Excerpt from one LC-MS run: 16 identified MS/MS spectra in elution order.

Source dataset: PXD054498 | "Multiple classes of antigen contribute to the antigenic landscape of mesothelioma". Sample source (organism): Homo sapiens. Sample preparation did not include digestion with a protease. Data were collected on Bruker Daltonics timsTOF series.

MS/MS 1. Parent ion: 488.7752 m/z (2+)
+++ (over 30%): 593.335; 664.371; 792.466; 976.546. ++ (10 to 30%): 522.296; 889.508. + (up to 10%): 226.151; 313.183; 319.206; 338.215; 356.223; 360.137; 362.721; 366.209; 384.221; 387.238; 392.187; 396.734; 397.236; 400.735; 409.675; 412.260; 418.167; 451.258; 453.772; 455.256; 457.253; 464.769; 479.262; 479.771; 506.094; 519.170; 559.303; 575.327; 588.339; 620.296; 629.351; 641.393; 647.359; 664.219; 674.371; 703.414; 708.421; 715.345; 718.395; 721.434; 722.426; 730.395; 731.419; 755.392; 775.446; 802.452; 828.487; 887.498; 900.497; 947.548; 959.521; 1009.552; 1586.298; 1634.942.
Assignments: {"522.296": "y4", "593.335": "y5 +A", "664.371": "y6 +A", "792.466": "y7 +K", "396.734": "y7(2+)", "889.508": "y8 +P", "313.183": "b3 +SPK", "384.221": "b4 +A", "455.256": "b5 +A", "362.721": "b7(2+) +LR", "887.498": "b8 +Y", "392.187": "y3-NH3", "775.446": "y7-NH3", "366.209": "b4-H2O", "356.223": "a4", "479.771": "parent-H2O(2+)", "976.546": "parent", "226.151": "PK internal", "412.260": "AALR internal"}
Leading candidate: SPKAALRYA
Probability correct: 99%
Elemental formula: C44H73N13O12 | Precursor mass error: -14.6 ppm | Protein: Coatomer subunit gamma-1 (COPG1, Q9Y678)

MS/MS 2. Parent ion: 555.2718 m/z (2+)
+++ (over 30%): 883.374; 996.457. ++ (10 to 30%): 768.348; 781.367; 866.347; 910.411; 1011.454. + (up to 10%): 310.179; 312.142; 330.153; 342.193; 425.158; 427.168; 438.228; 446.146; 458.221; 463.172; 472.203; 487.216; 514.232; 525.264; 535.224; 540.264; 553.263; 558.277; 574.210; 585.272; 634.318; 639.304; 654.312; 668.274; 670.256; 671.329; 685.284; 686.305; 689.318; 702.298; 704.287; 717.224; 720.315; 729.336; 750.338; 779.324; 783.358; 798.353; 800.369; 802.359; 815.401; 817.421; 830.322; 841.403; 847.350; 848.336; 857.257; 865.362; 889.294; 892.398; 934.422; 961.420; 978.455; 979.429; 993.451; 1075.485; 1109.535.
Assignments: {"310.179": "y2 +KY", "438.228": "y3 +Q", "525.264": "y4 +S", "639.304": "y5 +N", "768.348": "y6 +E", "883.374": "y7 +D", "996.457": "y8 +L", "342.193": "b3 +ILD", "585.272": "b5 +EN", "800.369": "b7 +SQ", "750.338": "y6-H2O", "865.362": "y7-H2O", "866.347": "y7-NH3", "978.455": "y8-H2O", "979.429": "y8-NH3", "654.312": "b6-H2O", "783.358": "b7-NH3", "1109.535": "parent", "446.146": "DENS internal", "472.203": "LDEN internal"}
Leading candidate: ILDENSQKY
Probability correct: 99%
Elemental formula: C48H76N12O18 | Precursor mass error: -9.9 ppm | Protein: Dedicator of cytokinesis protein 4 (DOCK4, Q8N1I0)
Likely interfering peptide: VTEIDQDKY/2 at m/z 555.76, with y4 553.263, b5 558.277, y5 668.274, y6 781.367, y7 910.411, y8 1011.454

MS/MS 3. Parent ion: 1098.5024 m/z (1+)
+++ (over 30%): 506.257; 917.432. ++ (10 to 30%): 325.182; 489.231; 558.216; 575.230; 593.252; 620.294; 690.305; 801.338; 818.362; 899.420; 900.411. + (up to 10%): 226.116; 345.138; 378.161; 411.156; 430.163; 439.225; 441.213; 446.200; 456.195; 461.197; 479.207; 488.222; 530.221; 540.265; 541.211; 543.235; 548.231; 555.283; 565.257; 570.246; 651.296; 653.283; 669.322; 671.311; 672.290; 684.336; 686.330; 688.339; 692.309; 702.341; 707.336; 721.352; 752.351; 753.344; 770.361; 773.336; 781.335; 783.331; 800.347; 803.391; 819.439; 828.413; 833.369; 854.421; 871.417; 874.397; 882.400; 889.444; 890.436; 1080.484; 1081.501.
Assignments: {"506.257": "y4", "620.294": "y5 +N", "721.352": "y6 +T", "378.161": "b3 +FTE", "479.207": "b4 +T", "593.252": "b5 +N", "690.305": "b6 +P", "818.362": "b7 +Q", "917.432": "b8 +V", "489.231": "y4-NH3", "833.369": "y7-NH3", "461.197": "b4-H2O", "575.230": "b5-H2O", "672.290": "b6-H2O", "800.347": "b7-H2O", "801.338": "b7-NH3", "899.420": "b8-H2O", "900.411": "b8-NH3", "565.257": "a5", "889.444": "a8", "1080.484": "parent-H2O", "226.116": "PQ internal", "325.182": "PQV internal", "345.138": "ETN internal", "439.225": "NPQV internal", "441.213": "TNPQ internal"}
Leading candidate: FTETNPQVY
Probability correct: 99%
Elemental formula: C50H71N11O17 | Precursor mass error: -7.1 ppm | Protein: Low-density lipoprotein receptor-related protein 2 (LRP2, P98164)

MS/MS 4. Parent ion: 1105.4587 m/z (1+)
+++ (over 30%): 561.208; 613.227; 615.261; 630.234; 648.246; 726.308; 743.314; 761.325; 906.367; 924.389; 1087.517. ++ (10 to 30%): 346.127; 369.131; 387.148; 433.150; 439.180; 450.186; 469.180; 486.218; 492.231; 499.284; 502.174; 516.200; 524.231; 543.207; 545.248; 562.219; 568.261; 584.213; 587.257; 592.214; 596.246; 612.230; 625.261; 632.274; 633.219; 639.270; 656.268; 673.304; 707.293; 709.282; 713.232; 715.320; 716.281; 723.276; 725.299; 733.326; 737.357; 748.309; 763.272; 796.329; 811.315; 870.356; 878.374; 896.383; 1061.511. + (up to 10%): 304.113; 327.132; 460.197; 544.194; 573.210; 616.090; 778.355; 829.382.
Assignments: {"545.248": "y4", "673.304": "y5 +Q", "304.113": "b3 +SSE", "433.150": "b4 +E", "561.208": "b5 +Q", "648.246": "b6 +S", "761.325": "b7 +L", "924.389": "b8 +Y", "327.132": "y2-H2O", "656.268": "y5-NH3", "543.207": "b5-H2O", "544.194": "b5-NH3", "630.234": "b6-H2O", "743.314": "b7-H2O", "906.367": "b8-H2O", "733.326": "a7", "896.383": "a8", "346.127": "SEE internal", "369.131": "EEQ-H2O internal", "387.148": "EEQ internal", "562.219": "b5 13C"}
Leading candidate: SSEEQSLYY
Probability correct: 99%
Elemental formula: C48H68N10O20 | Precursor mass error: -8.8 ppm | Protein: GREB1-like protein (GREB1L, Q9C091)

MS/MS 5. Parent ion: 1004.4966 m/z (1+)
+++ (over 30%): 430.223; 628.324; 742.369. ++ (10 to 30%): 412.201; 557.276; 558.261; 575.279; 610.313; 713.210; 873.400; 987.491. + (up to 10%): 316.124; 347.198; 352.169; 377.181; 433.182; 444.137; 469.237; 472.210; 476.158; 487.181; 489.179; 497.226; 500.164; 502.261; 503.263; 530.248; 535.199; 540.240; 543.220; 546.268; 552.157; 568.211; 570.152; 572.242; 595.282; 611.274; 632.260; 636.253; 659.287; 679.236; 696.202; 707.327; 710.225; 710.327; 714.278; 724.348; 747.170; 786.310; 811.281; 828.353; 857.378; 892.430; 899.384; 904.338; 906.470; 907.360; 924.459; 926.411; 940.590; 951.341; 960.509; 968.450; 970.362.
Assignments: {"430.223": "y4", "628.324": "y6 +PT", "742.369": "y7 +N", "377.181": "b3 +VYN", "575.279": "b5 +PT", "873.400": "b8 +PNS", "610.313": "y6-H2O", "724.348": "y7-H2O", "557.276": "b5-H2O", "558.261": "b5-NH3", "497.226": "PTPNS internal"}
Leading candidate: VYNPTPNSL
Probability correct: 98%
Elemental formula: C45H69N11O15 | Precursor mass error: -8.1 ppm | Protein: Collagen alpha-1(XII) chain (COL12A1, Q99715)

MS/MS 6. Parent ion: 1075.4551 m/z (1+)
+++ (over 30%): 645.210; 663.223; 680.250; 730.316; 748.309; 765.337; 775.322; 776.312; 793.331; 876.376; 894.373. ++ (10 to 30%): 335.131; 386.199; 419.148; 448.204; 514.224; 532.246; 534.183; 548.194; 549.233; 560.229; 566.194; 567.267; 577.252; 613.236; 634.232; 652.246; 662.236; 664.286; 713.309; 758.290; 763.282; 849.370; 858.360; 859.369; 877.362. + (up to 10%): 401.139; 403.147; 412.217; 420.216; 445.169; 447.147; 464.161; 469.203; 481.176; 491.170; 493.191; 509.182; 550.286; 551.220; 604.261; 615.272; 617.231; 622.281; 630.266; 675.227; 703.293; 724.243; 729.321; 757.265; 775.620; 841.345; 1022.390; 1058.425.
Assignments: {"567.267": "y5", "730.316": "y6 +Y", "859.369": "y7 +E", "509.182": "b4", "566.194": "b5 +G", "680.250": "b6 +N", "793.331": "b7 +I", "894.373": "b8 +T", "713.309": "y6-NH3", "841.345": "y7-H2O", "491.170": "b4-H2O", "548.194": "b5-H2O", "662.236": "b6-H2O", "663.223": "b6-NH3", "775.322": "b7-H2O", "776.312": "b7-NH3", "876.376": "b8-H2O", "877.362": "b8-NH3", "652.246": "a6", "765.337": "a7", "1058.425": "parent-NH3", "335.131": "YGN internal", "386.199": "GNIT internal"}
Leading candidate: ESEYGNITY
Probability correct: 99%
Elemental formula: C47H66N10O19 | Precursor mass error: -2.6 ppm | Protein: Tyrosine-protein phosphatase non-receptor type 6 (PTPN6, P29350)

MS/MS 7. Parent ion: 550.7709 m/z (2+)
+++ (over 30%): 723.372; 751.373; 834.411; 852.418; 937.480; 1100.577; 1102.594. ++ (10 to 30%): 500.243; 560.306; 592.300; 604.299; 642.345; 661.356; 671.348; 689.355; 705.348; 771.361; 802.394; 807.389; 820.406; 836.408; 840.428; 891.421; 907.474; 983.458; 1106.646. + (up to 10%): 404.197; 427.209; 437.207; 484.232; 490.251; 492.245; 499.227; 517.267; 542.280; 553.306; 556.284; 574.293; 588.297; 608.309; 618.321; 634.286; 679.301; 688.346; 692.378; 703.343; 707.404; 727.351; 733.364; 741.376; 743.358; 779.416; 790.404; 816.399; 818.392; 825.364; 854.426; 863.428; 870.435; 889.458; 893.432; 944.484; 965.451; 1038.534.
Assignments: {"840.428": "y7", "937.480": "y8 +P", "517.267": "b4", "604.299": "b5 +S", "751.373": "b6 +F", "852.418": "b7 +T", "983.458": "b8 +M", "492.245": "b8(2+)", "500.243": "b4-NH3", "733.364": "b6-H2O", "834.411": "b7-H2O", "965.451": "b8-H2O", "723.372": "a6", "689.355": "PKQSFT internal"}
Leading candidate: YPKQSFTMV
Probability correct: 99%
Elemental formula: C51H77N11O14S | Precursor mass error: -9.1 ppm | Protein: LIM and SH3 domain protein 1 (LASP1, Q14847)

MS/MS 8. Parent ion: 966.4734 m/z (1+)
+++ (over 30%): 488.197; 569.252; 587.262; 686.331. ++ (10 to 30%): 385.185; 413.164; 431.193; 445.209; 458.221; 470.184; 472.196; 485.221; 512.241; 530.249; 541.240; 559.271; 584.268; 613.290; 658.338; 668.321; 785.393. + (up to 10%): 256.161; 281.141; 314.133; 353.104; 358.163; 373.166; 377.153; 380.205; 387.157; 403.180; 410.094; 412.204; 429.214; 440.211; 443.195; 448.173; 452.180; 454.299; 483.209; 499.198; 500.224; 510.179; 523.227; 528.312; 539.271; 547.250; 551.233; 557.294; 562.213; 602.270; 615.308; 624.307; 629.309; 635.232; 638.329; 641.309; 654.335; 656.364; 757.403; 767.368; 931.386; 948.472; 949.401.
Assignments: {"281.141": "y2 +VY", "380.205": "y3 +V", "488.197": "b5", "587.262": "b6 +V", "686.331": "b7 +V", "785.393": "b8 +V", "413.164": "b4-H2O", "470.184": "b5-H2O", "569.252": "b6-H2O", "668.321": "b7-H2O", "767.368": "b8-H2O", "559.271": "a6", "658.338": "a7", "757.403": "a8", "948.472": "parent-H2O", "256.161": "VGV internal"}
Leading candidate: ESDVGVVVY
Probability correct: 98%
Elemental formula: C43H67N9O16 | Precursor mass error: -4.6 ppm | Protein: Probable ATP-dependent RNA helicase DDX60-like (DDX60L, Q5H9U9)

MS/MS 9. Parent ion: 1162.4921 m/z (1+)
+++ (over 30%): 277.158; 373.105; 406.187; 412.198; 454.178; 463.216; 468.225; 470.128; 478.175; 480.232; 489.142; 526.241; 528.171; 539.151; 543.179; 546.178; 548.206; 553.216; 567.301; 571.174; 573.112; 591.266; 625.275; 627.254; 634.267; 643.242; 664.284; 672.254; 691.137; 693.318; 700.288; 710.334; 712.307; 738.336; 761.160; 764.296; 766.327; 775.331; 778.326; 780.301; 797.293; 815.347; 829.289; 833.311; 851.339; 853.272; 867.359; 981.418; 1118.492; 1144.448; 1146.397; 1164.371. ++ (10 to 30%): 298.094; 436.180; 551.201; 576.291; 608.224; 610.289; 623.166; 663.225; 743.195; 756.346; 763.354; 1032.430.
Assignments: {"700.288": "y5", "277.158": "b2 +YI", "463.216": "b4 +DA", "591.266": "b5 +Q", "738.336": "b6 +F", "867.359": "b7 +E", "981.418": "b8 +N", "710.334": "a6", "1144.448": "parent-H2O"}
Leading candidate: YIDAQFENY
Probability correct: 90%
Elemental formula: C54H71N11O18 | Precursor mass error: -11.2 ppm | Protein: Septin-8 (SEPTIN8, Q92599)

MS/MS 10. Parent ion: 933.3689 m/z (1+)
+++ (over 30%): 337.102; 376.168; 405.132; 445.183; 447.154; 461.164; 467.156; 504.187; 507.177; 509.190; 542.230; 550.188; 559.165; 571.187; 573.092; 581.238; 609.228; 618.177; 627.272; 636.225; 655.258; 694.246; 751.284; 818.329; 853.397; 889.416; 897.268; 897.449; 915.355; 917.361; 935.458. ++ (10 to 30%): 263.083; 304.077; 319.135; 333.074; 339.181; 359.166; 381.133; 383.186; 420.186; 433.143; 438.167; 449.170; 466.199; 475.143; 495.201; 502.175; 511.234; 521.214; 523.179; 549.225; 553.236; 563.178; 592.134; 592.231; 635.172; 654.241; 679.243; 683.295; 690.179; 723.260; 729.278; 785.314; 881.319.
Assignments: {"655.258": "y7", "818.329": "y8 +Y", "507.177": "b5", "654.241": "b6 +F", "581.238": "y6-NH3", "433.143": "b4-NH3", "636.225": "b6-H2O", "694.246": "b7-NH3", "751.284": "b8-NH3", "915.355": "parent-H2O", "319.135": "NGF internal", "376.168": "GNGF internal"}
Leading candidate: DYGNGFGGF
Probability correct: 99%
Elemental formula: C43H52N10O14 | Precursor mass error: -5.2 ppm | Protein: Heterogeneous nuclear ribonucleoprotein A0 (HNRNPA0, Q13151)

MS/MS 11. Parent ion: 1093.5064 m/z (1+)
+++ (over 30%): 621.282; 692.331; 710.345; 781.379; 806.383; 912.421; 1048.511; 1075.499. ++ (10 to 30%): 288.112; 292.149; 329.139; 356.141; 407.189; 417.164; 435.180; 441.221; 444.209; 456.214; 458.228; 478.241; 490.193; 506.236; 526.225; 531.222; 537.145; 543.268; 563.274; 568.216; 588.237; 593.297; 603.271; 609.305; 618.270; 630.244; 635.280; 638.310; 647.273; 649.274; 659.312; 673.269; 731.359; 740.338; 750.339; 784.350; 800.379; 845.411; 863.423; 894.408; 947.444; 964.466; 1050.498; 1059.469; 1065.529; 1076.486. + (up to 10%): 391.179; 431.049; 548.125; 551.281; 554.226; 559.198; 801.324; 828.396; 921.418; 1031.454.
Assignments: {"531.222": "y4", "659.312": "y5 +K", "806.383": "y6 +F", "921.418": "y7 +D", "288.112": "b3 +ATD", "435.180": "b4 +F", "563.274": "b5 +K", "710.345": "b6 +F", "781.379": "b7 +A", "912.421": "b8 +M", "417.164": "b4-H2O", "692.331": "b6-H2O", "894.408": "b8-H2O", "407.189": "a4", "1075.499": "parent-H2O", "1076.486": "parent-NH3", "478.241": "KFAM internal"}
Leading candidate: ATDFKFAMY
Probability correct: 90%
Elemental formula: C52H72N10O14S | Precursor mass error: +3.8 ppm | Protein: G1/S-specific cyclin-D2 (CCND2, P30279)

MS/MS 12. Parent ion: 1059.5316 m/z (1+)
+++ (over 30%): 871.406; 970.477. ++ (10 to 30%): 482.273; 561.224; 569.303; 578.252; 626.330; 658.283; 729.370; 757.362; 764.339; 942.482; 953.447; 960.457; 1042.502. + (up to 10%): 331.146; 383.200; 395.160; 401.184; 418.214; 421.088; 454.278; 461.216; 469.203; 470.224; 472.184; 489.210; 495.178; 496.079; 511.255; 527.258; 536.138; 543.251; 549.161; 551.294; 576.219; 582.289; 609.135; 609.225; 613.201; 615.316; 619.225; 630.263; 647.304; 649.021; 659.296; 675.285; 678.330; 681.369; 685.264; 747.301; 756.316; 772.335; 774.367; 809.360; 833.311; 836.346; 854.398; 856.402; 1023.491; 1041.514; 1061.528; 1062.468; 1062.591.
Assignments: {"578.252": "y6", "764.339": "y7 +W", "960.457": "y9 +PV", "482.273": "b4", "569.303": "b5 +S", "626.330": "b6 +G", "757.362": "b7 +M", "871.406": "b8 +N", "970.477": "b9 +V", "561.224": "y6-NH3", "747.301": "y7-NH3", "551.294": "b5-H2O", "953.447": "b9-NH3", "454.278": "a4", "729.370": "a7", "942.482": "a9", "1041.514": "parent-H2O", "1042.502": "parent-NH3", "383.200": "PVW internal", "527.258": "PVWSG internal"}
Leading candidate: VPVWSGMNVA
Probability correct: 99%
Elemental formula: C48H74N12O13S | Precursor mass error: +2.3 ppm | Protein: L-lactate dehydrogenase A chain (LDHA, P00338)

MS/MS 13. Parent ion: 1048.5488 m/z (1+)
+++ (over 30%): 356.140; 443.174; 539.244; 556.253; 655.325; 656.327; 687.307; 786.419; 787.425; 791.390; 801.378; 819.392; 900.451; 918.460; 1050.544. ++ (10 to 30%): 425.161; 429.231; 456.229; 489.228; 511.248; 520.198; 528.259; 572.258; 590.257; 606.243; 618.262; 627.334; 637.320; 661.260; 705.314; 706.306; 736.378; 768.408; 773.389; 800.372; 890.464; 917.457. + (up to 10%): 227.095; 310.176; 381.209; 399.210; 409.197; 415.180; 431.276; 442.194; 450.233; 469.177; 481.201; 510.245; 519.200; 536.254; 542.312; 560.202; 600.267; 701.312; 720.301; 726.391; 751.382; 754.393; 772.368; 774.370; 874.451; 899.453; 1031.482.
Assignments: {"431.276": "y4", "786.419": "y7 +PEE", "489.228": "b4", "618.262": "b5 +E", "705.314": "b6 +S", "917.457": "b8 +LV", "542.312": "y5-H2O", "768.408": "y7-H2O", "600.267": "b5-H2O", "687.307": "b6-H2O", "800.372": "b7-H2O", "899.453": "b8-H2O", "1031.482": "parent-NH3"}
Leading candidate: VYPEESLVI
Probability correct: 90%
Elemental formula: C49H77N9O16 | Precursor mass error: -7.0 ppm | Protein: X-ray repair cross-complementing protein 6 (XRCC6, P12956)

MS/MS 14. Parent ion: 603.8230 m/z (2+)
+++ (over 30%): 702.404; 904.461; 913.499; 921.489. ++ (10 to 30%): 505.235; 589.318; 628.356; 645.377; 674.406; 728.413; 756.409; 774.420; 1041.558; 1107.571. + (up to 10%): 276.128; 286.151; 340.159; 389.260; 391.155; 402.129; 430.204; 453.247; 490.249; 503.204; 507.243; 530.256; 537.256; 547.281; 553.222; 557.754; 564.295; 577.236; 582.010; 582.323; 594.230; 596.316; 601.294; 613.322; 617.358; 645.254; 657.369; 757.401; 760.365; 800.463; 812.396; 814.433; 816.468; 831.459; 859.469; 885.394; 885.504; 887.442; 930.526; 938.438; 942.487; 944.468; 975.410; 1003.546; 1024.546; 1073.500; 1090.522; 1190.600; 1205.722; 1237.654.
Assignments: {"505.235": "y4", "774.420": "y6 +RI", "921.489": "y7 +F", "1107.571": "y8 +W", "286.151": "b2 +VW", "589.318": "b4 +FR", "702.404": "b5 +I", "913.499": "b7 +PN", "1041.558": "b8 +Q", "276.128": "y2-H2O", "391.155": "y3-NH3", "601.294": "y5-NH3", "757.401": "y6-NH3", "904.461": "y7-NH3", "674.406": "a5", "885.504": "a7", "340.159": "PNQ internal", "453.247": "IPNQ internal", "490.249": "WFR internal"}
Leading candidate: VWFRIPNQF
Probability correct: 99%
Elemental formula: C60H83N15O12 | Precursor mass error: -2.6 ppm | Protein: Heme-binding protein 1 (HEBP1, Q9NRV9)

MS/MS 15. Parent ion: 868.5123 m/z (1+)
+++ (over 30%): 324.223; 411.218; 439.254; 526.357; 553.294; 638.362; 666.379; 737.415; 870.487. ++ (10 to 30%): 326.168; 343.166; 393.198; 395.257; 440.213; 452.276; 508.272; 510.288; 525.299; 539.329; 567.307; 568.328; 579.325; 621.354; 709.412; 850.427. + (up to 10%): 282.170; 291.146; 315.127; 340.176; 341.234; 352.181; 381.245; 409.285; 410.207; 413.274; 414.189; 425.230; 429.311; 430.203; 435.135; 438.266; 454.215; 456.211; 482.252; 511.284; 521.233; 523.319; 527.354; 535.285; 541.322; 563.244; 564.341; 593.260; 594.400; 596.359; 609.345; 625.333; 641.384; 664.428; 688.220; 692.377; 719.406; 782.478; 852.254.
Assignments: {"429.311": "y4", "526.357": "y5 +P", "641.384": "y6 +D", "440.213": "b5", "553.294": "b6 +L", "666.379": "b7 +L", "737.415": "b8 +A", "535.285": "b6-H2O", "719.406": "b8-H2O", "525.299": "a6", "709.412": "a8", "324.223": "PLL internal", "326.168": "DPL internal", "395.257": "PLLA internal", "439.254": "DPLL internal", "527.354": "y5 13C"}
Leading candidate: GAVDPLLAL
Probability correct: 98%
Elemental formula: C40H69N9O12 | Precursor mass error: -1.8 ppm | Protein: Importin subunit alpha-1 (KPNA2, P52292)

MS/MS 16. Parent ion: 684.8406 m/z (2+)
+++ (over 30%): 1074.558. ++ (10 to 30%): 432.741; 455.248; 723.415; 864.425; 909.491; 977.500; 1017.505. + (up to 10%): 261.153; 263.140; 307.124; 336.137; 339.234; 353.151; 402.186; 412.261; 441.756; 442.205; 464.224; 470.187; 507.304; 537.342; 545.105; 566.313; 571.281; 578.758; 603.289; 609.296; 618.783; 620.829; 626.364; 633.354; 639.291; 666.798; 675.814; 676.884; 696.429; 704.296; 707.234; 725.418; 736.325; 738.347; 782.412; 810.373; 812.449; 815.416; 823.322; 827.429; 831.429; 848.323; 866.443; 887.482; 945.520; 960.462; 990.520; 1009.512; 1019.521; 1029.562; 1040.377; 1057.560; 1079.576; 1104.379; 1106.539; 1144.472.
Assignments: {"639.291": "y4", "736.325": "y5 +P", "864.425": "y6 +K", "977.500": "y7 +L", "1074.558": "y8 +P", "633.354": "b5", "831.429": "b7 +PT", "1017.505": "b8 +W", "960.462": "y7-NH3", "1057.560": "y8-NH3", "675.814": "parent-H2O(2+)", "339.234": "PLK internal", "723.415": "PLKPTW internal"}
Leading candidate: MYPLKPTWWF
Probability correct: 99%
Elemental formula: C71H93N13O13S | Precursor mass error: -5.1 ppm | Protein: Sodium/potassium-transporting ATPase subunit alpha-1 (ATP1A1, P05023)